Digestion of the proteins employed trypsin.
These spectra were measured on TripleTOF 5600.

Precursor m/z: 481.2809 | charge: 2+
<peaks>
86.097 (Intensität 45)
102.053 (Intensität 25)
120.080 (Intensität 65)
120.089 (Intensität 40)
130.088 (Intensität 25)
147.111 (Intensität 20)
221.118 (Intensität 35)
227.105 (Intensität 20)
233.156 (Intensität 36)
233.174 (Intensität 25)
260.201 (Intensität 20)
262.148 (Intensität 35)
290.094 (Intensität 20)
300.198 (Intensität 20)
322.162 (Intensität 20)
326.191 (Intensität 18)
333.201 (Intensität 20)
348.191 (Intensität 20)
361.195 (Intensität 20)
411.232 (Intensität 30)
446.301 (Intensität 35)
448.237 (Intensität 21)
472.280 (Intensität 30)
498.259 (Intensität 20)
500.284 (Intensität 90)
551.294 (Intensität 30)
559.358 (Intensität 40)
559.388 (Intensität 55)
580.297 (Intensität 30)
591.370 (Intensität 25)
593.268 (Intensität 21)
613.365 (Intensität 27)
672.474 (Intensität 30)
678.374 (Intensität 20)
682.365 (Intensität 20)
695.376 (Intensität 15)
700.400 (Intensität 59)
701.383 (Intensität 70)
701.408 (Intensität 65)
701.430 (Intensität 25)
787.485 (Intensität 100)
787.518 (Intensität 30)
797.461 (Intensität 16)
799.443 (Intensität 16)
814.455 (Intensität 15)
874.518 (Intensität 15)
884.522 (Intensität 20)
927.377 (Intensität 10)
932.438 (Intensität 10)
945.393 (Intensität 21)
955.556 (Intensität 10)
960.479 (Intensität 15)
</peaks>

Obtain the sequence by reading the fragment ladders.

Precursor neutral mass is 960.547 Da (m/z 481.2809, charge state 2+).

y series | from C-terminus | start H2O + H+ (19.018):
y1 147.111: +128.093 = K
y2 260.201: +113.090 = L/I
y4 446.301: +186.100 = perhaps S + V (order unknown)
y5 559.388: +113.087 = L/I
y6 672.474: +113.086 = L/I
y7 787.485: +115.011 = D
y8 874.518: +87.033 = S
Difference between MH+ and the last y ion: 87.04 = S

Together the steps give SSDLL<186.100>LK, with each open stretch written as its mass. Any L could be I.

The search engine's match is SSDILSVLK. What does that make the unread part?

186.100: SV, 186.100 by calculation
Peptide mass: 960.549 Da (calculated).

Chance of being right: 99%
Annotation: imm. L/I 86.097, y1-NH3+ 130.088, y1+ 147.111, y2+ 260.201, b3+ 290.094, y4+ 446.301, precursor-H2O++ 472.280, b5-H2O+ 498.259, y5+ 559.388, y6+ 672.474, y7+ 787.485, y8+ 874.518